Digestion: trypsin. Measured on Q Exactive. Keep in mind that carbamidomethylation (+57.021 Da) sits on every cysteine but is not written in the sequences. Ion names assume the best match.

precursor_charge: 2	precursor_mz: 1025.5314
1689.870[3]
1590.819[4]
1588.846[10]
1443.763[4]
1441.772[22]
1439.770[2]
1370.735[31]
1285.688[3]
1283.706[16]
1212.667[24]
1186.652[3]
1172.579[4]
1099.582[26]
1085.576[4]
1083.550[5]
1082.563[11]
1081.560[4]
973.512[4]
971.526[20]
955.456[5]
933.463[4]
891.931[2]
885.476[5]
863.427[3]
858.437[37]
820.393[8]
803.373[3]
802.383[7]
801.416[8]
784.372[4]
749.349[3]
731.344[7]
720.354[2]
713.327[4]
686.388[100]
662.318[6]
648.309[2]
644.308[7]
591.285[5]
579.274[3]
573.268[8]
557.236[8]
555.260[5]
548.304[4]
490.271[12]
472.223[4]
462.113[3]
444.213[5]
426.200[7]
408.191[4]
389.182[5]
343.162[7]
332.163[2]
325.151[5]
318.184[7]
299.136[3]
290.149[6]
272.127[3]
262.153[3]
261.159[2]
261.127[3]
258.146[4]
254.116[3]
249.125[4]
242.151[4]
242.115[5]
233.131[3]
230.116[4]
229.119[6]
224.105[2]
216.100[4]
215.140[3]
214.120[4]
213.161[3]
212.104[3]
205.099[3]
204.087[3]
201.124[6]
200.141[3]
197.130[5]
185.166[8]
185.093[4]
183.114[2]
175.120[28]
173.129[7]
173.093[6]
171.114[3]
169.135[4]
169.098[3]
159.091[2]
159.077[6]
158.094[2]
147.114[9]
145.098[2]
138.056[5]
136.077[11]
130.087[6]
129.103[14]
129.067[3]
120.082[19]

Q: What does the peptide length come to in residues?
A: Peptide length = 20 residues.

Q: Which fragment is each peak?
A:
- 175.120: y1 +R
- 290.149: y2 +D
- 686.388: y6
- 801.416: y7 +D
- 858.437: y8 +G
- 971.526: y9 +I
- 1099.582: y10 +Q
- 1212.667: y11 +I
- 1283.706: y12 +A
- 1370.735: y13 +S
- 1441.772: y14 +A
- 1588.846: y15 +F
- 173.093: b2 +TA
- 158.094: y1-NH3
- 1082.563: y10-NH3
- 242.115: b3-H2O
- 343.162: b4-H2O
- 444.213: b5-H2O
- 591.285: b6-H2O
- 662.318: b7-H2O
- 749.349: b8-H2O
- 820.393: b9-H2O
- 145.098: a2
- 159.077: internal-AS
- 169.135: internal-PV-CO
- 171.114: internal-IG
- 173.129: internal-SI-CO
- 183.114: internal-SI-H2O
- 197.130: internal-PV
- 201.124: internal-SI
- 212.104: internal-ASA-H2O
- 229.119: internal-ID
- 230.116: internal-ASA
- 242.151: internal-IQ
- 249.125: internal-TF
- 120.082: immonium F

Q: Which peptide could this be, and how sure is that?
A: TASTTFASAIQIGDPVSIDR - 99%

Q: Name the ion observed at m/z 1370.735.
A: That's y13 at m/z 1370.735, in other words the last 13 residues (SAIQIGDPVSIDR), charge 1+.